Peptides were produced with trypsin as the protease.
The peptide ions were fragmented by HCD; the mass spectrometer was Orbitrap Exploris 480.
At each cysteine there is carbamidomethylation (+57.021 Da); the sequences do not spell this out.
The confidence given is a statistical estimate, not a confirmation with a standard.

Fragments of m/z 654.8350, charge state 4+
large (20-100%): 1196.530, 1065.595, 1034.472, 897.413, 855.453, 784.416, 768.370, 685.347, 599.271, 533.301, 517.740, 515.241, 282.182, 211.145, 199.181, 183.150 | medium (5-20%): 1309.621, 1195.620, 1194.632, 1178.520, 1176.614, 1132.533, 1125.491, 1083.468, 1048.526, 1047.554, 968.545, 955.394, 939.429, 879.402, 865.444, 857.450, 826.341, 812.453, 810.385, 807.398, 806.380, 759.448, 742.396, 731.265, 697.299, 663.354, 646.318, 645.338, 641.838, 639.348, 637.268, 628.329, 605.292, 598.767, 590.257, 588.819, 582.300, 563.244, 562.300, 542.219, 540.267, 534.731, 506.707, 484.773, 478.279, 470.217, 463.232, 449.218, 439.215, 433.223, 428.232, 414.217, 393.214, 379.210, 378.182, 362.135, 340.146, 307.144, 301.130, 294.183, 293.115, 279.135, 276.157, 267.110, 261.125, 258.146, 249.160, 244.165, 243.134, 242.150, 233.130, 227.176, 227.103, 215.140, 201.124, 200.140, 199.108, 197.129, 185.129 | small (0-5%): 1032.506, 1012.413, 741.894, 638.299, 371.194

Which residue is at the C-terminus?
Lysine, written K.

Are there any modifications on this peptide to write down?
Yes. To be listed: oxidation on M7.

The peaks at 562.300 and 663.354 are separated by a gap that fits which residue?
Here the gap is 101.054, a match for threonine (T) with its residue mass of 101.048.

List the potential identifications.
LPDHVTM[+15.9949]EEGALLEPLAVGIHACK, 99%

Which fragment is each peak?
307.144 -> y_2 | 378.182 -> y_3 | 515.241 -> y_4 | 628.329 -> y_5 | 685.347 -> y_6 | 784.416 -> y_7 | 855.453 -> y_8 | 428.232 -> y_8++ | 968.545 -> y_9 | 484.773 -> y_9++ | 1065.595 -> y_10 | 533.301 -> y_10++ | 1194.632 -> y_11 | 211.145 -> b_2 | 463.232 -> b_4 | 562.300 -> b_5 | 663.354 -> b_6 | 810.385 -> b_7 | 939.429 -> b_8 | 470.217 -> b_8++ | 1125.491 -> b_10 | 563.244 -> b_10++ | 1196.530 -> b_11 | 598.767 -> b_11++ | 1309.621 -> b_12 | 1176.614 -> y_11-H2O | 588.819 -> y_11-H2O++ | 645.338 -> b_6-H2O | 1132.533 -> b_11-CH4SO | 1178.520 -> b_11-H2O | 183.150 -> a_2 | 185.129 -> internal AL | 199.108 -> internal EP-CO | 199.181 -> internal LL-CO | 201.124 -> internal VT | 215.140 -> internal LE-CO | 227.103 -> internal EP | 227.176 -> internal LL | 242.150 -> internal GAL | 243.134 -> internal LE | 282.182 -> internal PLA | 371.194 -> internal EGAL | 379.210 -> internal GIHA | 449.218 -> internal PDHV | 697.299 -> internal PDHVTM[+15.9949]

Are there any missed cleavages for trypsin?
No, none.

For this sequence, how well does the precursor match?
Compared with the calculated m/z (654.8345), the error amounts to +0.8 ppm.